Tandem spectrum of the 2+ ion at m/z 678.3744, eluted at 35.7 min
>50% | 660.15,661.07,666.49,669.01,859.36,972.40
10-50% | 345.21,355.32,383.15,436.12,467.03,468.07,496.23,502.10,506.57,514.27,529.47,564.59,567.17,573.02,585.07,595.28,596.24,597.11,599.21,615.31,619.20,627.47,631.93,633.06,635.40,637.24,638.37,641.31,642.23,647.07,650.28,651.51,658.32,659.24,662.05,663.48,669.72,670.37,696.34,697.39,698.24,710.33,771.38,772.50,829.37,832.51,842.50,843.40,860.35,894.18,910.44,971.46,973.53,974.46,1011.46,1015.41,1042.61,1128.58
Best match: SPEAEAIELAVVK
Match probability: 0.99
Alternatives: nothing close
Modified residues: none
Molecular formula: C60H102N14O21
Calculated mass: 1354.7344 Da
Intensity explained: 24%
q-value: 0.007
From protein: NMDA receptor synaptonuclear signaling and neuronal migration factor (NSMF, Q6X4W1)
Taxon: Homo sapiens
Neutral mass: 1354.734 Da
Termini: one end was not made by the enzyme
Order not fixed by the main ion series: S1-E3, E8-A10, V11-K13
Annotated peaks: 345.21: y3, 658.32: y6, 771.38: y7, 842.50: y8, 971.46: y9, 1042.61: y10, 514.27: b5, 698.24: b7, 1011.46: b10, 641.31: y6-17, 496.23: b5-18, 567.17: b6-18, 669.01: precursor-18^2, 772.50: y7 iso1, 843.40: y8 iso1

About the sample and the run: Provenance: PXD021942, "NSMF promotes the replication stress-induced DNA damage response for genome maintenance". The sample comes from Homo sapiens. Sample details: strain: HEK293T; material: cell lysate; extract: FLAG-M2 immunoprecipitation, in-gel digest. Digestion: trypsin. How were the spectra acquired? On Orbitrap Fusion Lumos, using CID. Fragment m/z values are accurate only to about 0.5.